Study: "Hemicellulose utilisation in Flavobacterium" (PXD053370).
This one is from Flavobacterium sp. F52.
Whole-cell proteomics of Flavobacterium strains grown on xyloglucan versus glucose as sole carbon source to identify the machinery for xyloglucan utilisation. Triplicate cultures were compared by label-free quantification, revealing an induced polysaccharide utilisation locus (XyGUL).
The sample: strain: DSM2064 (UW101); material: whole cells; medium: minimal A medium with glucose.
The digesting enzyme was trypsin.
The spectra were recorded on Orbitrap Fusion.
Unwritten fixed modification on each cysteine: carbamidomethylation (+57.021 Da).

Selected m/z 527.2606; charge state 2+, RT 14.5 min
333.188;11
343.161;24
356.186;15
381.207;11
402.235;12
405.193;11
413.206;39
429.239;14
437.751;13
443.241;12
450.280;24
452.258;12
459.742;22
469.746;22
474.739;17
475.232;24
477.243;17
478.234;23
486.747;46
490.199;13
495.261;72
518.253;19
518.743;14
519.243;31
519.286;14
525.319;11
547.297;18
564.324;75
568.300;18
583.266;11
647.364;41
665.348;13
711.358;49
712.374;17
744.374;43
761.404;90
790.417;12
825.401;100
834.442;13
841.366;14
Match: DLNM(ox)NFKR (0.99)
Elemental formula: C44H72N14O14S; Backbone bonds with an ion: 5 of 7; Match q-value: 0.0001; Observed mass: 1052.507 Da; Order taken from the database: F6-R8
Fragment ions: 450.280 -> y3 | 564.324 -> y4 | 711.358 -> y5 | 356.186 -> y5 2+ | 825.401 -> y6 | 413.206 -> y6 2+ | 469.746 -> y7 2+ | 343.161 -> b3 | 490.199 -> b4 | 547.297 -> y4-NH3 | 647.364 -> y5-CH4SO | 761.404 -> y6-CH4SO | 381.207 -> y6-CH4SO 2+ | 437.751 -> y7-CH4SO 2+ | 495.261 -> precursor-CH4SO 2+ | 518.253 -> precursor-H2O 2+ | 518.743 -> precursor-NH3 2+